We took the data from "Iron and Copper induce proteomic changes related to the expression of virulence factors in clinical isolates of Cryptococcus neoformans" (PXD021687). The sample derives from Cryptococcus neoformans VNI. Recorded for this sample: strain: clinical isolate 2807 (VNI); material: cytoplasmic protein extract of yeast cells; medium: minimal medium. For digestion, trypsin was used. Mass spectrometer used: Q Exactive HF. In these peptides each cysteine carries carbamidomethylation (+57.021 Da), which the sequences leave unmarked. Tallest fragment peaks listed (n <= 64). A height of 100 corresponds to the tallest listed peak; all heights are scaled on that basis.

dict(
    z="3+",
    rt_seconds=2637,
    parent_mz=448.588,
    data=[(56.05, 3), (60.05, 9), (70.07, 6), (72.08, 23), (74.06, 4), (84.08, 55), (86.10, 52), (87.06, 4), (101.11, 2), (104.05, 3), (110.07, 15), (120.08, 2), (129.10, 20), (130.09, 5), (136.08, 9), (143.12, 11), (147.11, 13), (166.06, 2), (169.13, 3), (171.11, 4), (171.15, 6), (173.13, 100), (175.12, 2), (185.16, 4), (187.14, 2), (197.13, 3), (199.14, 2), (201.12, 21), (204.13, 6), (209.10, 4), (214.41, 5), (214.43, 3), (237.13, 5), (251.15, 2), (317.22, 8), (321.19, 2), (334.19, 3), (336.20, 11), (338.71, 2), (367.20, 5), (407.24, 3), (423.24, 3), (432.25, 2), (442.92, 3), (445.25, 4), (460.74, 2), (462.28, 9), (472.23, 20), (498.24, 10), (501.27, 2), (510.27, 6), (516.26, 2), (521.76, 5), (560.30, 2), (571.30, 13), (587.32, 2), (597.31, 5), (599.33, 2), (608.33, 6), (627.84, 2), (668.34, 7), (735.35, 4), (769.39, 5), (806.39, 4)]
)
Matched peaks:
mz,ion
147.11,y1 +K
74.06,y1^2
367.20,y3 +GY
498.24,y4 +M
597.31,y5 +V
668.34,y6 +A
769.39,y7 +T
510.27,y9^2 +HL
608.33,y11^2 +PV
462.28,b4
338.71,b6^2 +LT
599.33,b11^2
129.10,y1-H2O
130.09,y1-NH3
501.27,y9-H2O^2
445.25,b4-NH3
101.11,a1
442.92,p-NH3^3
334.19,internal PVH
423.24,internal HLTA
70.07,imm. P
72.08,imm. V
84.08,imm. K-NH3
86.10,imm. L/I
104.05,imm. M
110.07,imm. H
136.08,imm. Y
Best match: KPVHLTAVMGYK
Assignment confidence: 0.99
Molecular formula: C62H102N16O15S
Theoretical neutral mass: 1342.7431 Da
Intensity explained: 49%
Backbone bonds with an ion: 9 of 11
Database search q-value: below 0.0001
Protein's organism: Cryptococcus neoformans
Apparently also in the isolation window: SLVVHASTDDLGK/3 at m/z 447.91, with b2 201.12, y2 204.13, y3 317.22, y4 432.25, y7 735.35, y8 806.39